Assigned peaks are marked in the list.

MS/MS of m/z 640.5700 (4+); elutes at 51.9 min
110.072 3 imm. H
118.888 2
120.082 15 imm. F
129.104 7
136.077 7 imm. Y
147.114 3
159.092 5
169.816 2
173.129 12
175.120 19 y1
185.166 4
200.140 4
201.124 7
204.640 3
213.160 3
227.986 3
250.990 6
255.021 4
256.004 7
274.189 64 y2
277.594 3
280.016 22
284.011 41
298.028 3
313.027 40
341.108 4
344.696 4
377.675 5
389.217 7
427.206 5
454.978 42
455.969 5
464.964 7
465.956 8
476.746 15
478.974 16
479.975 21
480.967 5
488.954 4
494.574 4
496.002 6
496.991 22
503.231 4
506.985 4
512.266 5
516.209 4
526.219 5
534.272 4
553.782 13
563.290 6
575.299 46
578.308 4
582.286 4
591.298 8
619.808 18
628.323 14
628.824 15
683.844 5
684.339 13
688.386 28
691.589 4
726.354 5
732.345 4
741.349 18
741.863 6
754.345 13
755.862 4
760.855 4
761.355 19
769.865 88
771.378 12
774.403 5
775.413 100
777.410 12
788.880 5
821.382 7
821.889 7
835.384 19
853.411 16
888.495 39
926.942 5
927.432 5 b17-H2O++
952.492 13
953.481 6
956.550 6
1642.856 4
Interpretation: [+43.0058]-EDVSIAC[+57.0215]YPGGEGHRLSLGFPVR [45%]; else another sequence or form [55%]

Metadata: In terms of species, the sample is from Homo sapiens. Peptides were produced with trypsin as the protease. MS/MS fragmentation: HCD.